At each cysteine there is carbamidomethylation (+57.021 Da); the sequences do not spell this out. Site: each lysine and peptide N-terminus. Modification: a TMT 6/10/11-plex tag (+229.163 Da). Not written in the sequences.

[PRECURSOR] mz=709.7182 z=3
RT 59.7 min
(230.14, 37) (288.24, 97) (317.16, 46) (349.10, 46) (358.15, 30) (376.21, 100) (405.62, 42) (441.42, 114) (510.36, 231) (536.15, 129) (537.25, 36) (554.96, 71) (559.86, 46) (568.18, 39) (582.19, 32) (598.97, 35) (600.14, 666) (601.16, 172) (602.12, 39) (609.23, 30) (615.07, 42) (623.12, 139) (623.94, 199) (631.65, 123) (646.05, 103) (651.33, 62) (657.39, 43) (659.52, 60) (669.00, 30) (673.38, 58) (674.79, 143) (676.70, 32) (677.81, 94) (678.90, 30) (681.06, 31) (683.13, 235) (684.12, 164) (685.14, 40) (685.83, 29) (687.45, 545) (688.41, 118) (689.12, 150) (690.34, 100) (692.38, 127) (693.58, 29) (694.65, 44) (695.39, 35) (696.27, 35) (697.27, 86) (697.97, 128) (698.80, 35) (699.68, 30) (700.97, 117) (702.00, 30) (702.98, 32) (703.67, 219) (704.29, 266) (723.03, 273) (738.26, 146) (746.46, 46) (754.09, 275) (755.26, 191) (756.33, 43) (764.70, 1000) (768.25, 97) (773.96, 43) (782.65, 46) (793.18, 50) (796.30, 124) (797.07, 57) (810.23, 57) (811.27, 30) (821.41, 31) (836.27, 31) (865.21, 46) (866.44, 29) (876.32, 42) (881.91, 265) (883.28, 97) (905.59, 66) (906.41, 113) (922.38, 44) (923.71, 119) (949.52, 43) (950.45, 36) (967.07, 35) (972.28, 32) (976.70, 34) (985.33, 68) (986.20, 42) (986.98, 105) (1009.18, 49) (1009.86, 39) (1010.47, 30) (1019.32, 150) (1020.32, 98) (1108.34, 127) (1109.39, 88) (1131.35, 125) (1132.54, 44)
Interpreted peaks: 376.21 y_1 +K, 536.15 y_2 +C, 683.13 y_3 +F, 754.09 y_4 +A, 1019.32 y_6 +HQ, 623.94 y_8 2+ +QV, 764.70 y_11 2+ +PIA, 317.16 b_1 +S, 600.14 b_4 +PAD, 697.27 b_5 +P, 810.23 b_6 +I, 1108.34 b_9 +AQV, 623.12 b_10 2+ +H, 687.45 b_11 2+ +Q, 723.03 b_12 2+ +A, 796.30 b_13 2+ +F, 876.32 b_14 2+ +C, 441.42 b_7 2+ or y_5 2+, 703.67 prec-H2O 3+, 537.25 y_2 13C, 601.16 b_4 13C, 811.27 b_6 13C, 1020.32 y_6 13C, 1109.39 b_9 13C
Peptide: SPADPIAQVHQAFCK - very strong
Modifications: only the fixed ones
Chemical formula: C89[13C]8H153N23[15N]2O26S
Calculated mass: 2126.1348 Da
Error: -1.0 ppm
Share of listed intensity explained: 48%
Taxon: Mus musculus
Measured neutral mass: 2126.133 Da
Order not fixed by the main ion series: P2-D4, Q8-V9

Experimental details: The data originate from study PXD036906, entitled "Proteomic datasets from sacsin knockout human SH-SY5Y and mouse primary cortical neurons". Source species: Mus musculus. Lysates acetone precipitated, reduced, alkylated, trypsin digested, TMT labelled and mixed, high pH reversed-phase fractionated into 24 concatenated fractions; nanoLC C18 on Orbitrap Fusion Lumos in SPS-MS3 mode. The protease used was trypsin. The method of fragmentation was CID. Fragment tolerance: 0.5 m/z.